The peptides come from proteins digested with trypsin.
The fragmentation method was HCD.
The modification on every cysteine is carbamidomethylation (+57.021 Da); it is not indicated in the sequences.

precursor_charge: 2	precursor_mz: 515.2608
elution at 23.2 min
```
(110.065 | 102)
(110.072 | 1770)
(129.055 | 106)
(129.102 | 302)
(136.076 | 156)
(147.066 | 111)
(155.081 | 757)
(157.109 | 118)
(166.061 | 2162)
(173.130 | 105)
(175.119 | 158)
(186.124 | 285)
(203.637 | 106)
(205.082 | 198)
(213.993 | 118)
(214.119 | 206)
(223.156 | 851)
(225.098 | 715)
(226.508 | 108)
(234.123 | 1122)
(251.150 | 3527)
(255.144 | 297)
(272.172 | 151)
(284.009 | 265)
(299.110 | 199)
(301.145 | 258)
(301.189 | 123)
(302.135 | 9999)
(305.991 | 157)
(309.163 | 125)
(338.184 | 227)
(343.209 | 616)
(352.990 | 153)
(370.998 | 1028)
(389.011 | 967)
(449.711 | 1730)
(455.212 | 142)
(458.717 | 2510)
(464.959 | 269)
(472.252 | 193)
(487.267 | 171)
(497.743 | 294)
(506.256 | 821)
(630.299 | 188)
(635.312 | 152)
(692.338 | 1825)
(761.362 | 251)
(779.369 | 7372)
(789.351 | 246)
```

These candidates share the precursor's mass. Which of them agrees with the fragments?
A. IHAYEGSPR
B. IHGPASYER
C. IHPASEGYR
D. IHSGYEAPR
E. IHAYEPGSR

D
Counting the matched b and y ions gives 5 for A, 4 for B, 7 for C, 10 for D and 4 for E.

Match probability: 0.99
Annotation: 779.369 -> y7; 251.150 -> b2; 458.717 -> y8(2+); 692.338 -> y6; 110.072 -> H immonium; 449.711 -> y8-H2O(2+); 223.156 -> a2; 506.256 -> precursor-H2O(2+); 225.098 -> int(HS); 343.209 -> y3; 255.144 -> y2-NH3; 761.362 -> y7-H2O; 338.184 -> b3; 472.252 -> y4; 175.119 -> y1; 136.076 -> Y immonium; 635.312 -> y5; 272.172 -> y2; 157.109 -> y1-H2O